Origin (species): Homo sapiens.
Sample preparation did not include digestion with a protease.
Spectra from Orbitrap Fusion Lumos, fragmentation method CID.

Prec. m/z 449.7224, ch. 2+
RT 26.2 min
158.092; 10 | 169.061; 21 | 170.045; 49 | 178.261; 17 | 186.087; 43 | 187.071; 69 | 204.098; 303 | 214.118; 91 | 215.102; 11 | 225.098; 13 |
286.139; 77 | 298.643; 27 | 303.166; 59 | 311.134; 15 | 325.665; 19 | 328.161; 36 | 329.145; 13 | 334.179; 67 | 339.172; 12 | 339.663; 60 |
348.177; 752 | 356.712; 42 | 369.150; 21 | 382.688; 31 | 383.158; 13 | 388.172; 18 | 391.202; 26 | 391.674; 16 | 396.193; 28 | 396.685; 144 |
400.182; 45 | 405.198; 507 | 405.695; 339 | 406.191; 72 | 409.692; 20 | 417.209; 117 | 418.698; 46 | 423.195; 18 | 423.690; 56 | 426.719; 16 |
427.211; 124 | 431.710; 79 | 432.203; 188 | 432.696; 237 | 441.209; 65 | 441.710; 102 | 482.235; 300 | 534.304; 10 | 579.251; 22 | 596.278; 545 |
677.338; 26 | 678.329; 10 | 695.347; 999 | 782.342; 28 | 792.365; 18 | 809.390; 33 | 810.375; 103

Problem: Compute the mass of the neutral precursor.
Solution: The calculation (m/z − 1.00728) × 2 returns 897.430 Da.

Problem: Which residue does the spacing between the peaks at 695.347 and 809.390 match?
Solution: That is a gap of 114.043, so it matches asparagine (N) (residue mass 114.043).

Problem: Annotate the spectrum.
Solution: b7 at 695.347; b7^2 at 348.177; b6 at 596.278; b8^2 at 405.198; y2 at 204.098; b5 at 482.235; b8-17^2 at 396.685; y4 at 417.209; internal NV at 214.118; y3-17 at 286.139; y2-17 at 187.071; precursor-17^2 at 441.209; b7-17^2 at 339.663; y3 at 303.166; y4-17 at 400.182; y2-18 at 186.087; internal NVN at 328.161; b8 at 809.390; b8-18^2 at 396.193; b6^2 at 298.643; b7-18 at 677.338; b6-17 at 579.251; b4 at 369.150; b8-17 at 792.365; b2 at 225.098; b7-18^2 at 339.172

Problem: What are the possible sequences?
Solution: HSSGINVNA
Conf.: 99%

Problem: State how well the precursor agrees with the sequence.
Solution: Referenced to the computed m/z of 449.7225, the error is -0.2 ppm.

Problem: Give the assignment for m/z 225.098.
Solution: The ion b2 accounts for m/z 225.098: the first 2 residues (HS), charge 1+.

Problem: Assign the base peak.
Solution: The ion at m/z 695.347 is b7, corresponding to the first 7 residues (HSSGINV), charge 1+.